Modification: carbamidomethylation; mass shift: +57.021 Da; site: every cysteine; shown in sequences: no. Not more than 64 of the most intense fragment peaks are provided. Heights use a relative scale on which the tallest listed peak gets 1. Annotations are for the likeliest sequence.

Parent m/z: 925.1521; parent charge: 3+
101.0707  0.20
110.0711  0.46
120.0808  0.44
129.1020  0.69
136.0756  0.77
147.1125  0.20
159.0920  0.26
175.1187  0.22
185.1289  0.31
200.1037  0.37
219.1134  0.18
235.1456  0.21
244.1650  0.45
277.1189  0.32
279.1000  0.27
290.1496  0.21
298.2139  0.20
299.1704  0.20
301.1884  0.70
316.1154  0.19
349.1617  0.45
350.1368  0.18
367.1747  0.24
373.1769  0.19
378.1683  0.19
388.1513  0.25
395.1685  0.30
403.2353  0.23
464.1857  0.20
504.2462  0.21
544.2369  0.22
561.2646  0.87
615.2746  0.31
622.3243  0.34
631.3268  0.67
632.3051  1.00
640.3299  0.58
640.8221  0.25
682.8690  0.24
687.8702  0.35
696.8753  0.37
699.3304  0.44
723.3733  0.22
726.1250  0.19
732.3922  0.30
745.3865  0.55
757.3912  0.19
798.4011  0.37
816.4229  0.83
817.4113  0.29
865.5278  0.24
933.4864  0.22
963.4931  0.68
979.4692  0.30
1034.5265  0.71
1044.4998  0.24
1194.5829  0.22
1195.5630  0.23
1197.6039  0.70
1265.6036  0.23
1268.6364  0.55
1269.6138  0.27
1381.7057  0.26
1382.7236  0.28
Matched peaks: 147.1125 (y1); 504.2462 (y4); 561.2646 (y5); 632.3051 (y6); 745.3865 (y7); 963.4931 (y9); 1034.5265 (y10); 1197.6039 (y11); 1268.6364 (y12); 1381.7057 (y13); 395.1685 (b4); 816.4229 (b8); 979.4692 (b9); 640.3299 (b12++); 696.8753 (b13++); 129.1020 (y1-H2O); 373.1769 (y3-NH3); 544.2369 (y5-NH3); 615.2746 (y6-NH3); 699.3304 (b7-H2O); 798.4011 (b8-H2O); 631.3268 (b12-H2O++); 687.8702 (b13-H2O++); 367.1747 (a4); 185.1289 (internal AL); 219.1134 (internal AF); 290.1496 (internal AFA); 298.2139 (internal ALL); 301.1884 (internal TKA); 403.2353 (internal AFAL); 101.0707 (immonium Q); 110.0711 (immonium H); 120.0808 (immonium F); 136.0756 (immonium Y)
Rank 1: EGAHGKHVYTKALLAYAFALAGNQDK [0.99]
Modified residues: none
Calculated monoisotopic mass: 2772.4347 Da
Mass error: -0.1 ppm
Explained intensity: 67%
Backbone bonds with an ion: 14 of 25
Taxon: Zalophus californianus
Order not shown by the fragments: E1-H4, G5-V8, T10-A12, F18-A19, N23-D25

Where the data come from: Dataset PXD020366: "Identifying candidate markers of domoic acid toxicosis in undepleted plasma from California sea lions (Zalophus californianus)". Material from Zalophus californianus was analysed. Experimental condition: material: plasma, undepleted. The protease used was trypsin. Measured on Orbitrap Fusion Lumos.